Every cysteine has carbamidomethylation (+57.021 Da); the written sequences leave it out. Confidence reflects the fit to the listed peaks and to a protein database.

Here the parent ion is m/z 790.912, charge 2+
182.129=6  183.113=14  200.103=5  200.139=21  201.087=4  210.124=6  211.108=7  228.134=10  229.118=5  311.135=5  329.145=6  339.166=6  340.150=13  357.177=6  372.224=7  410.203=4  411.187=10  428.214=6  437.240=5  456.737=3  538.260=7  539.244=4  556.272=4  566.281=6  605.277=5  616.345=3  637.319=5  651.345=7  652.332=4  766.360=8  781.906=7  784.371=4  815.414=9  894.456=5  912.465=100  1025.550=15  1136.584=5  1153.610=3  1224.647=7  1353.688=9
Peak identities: 200.103 -> AQ internal, 200.139 -> a(2), 201.087 -> EA internal, 210.124 -> b(2)-H2O, 211.108 -> b(2)-NH3, 228.134 -> b(2), 229.118 -> VE internal, 311.135 -> EAQ-H2O internal, 329.145 -> EAQ internal, 339.166 -> b(3)-H2O, 340.150 -> b(3)-NH3, 357.177 -> b(3), 410.203 -> b(4)-H2O, 411.187 -> b(4)-NH3, 428.214 -> b(4), 437.240 -> PPIE internal, 456.737 -> y(8)²⁺, 538.260 -> b(5)-H2O, 539.244 -> b(5)-NH3, 556.272 -> b(5), 566.281 -> PPIEE internal, 605.277 -> y(5), 637.319 -> PPIEEA internal, 651.345 -> b(6)-H2O, 652.332 -> b(6)-NH3, 781.906 -> precursor-H2O²⁺, 815.414 -> y(7), 894.456 -> y(8)-H2O, 912.465 -> y(8), 1025.550 -> y(9), 1136.584 -> y(10)-NH3, 1153.610 -> y(10), 1224.647 -> y(11), 1353.688 -> y(12)
Call: QVEAQLPPIEEAEK
Confidence: almost certain
Monoisotopic mass: 1579.8094 Da; Organism: Entamoeba histolytica; Order not shown by the fragments: Q1-V2, P8-I9, E10-K14

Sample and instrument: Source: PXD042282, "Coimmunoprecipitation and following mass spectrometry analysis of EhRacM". The material is from Entamoeba histolytica HM-1:IMSS. The sample: strain: HM-1:IMSS; material: trophozoites; genotype: empty vector (pEhEx-HA mock); treatment: DSP crosslinking; medium: BIS medium; extract: anti-HA co-immunoprecipitation eluate. Proteolytic enzyme: trypsin. MS/MS acquired on Orbitrap Fusion Lumos.